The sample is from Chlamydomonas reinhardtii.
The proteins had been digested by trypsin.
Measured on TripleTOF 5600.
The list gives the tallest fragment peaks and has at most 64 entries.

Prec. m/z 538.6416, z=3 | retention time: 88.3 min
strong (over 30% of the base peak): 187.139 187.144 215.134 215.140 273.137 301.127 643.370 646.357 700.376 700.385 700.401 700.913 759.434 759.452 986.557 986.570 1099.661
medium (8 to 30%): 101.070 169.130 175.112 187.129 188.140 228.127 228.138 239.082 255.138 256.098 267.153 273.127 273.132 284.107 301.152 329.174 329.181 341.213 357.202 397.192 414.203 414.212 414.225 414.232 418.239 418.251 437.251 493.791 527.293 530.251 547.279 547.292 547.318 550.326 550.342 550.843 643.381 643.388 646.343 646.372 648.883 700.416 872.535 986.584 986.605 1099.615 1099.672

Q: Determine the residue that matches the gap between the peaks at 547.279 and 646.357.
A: With a residue mass of 99.068, valine (V) matches the gap of 99.078.

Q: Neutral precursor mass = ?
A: 1612.903 Da, obtained as 3 × (m/z − 1.00728).

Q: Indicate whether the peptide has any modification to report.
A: No reportable modification.

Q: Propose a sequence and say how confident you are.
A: {"TINWLNLLVEKDR": "confident"}

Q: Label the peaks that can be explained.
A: 418.239 -> y3, 547.279 -> y4, 646.357 -> y5, 759.434 -> y6, 872.535 -> y7, 986.557 -> y8, 493.791 -> y8^2, 1099.661 -> y9, 550.326 -> y9^2, 643.370 -> y10^2, 700.385 -> y11^2, 215.140 -> b2, 329.181 -> b3, 530.251 -> y4-NH3, 187.144 -> a2, 414.212 -> internal INW, 527.293 -> internal INWL

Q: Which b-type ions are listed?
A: b2 and b3.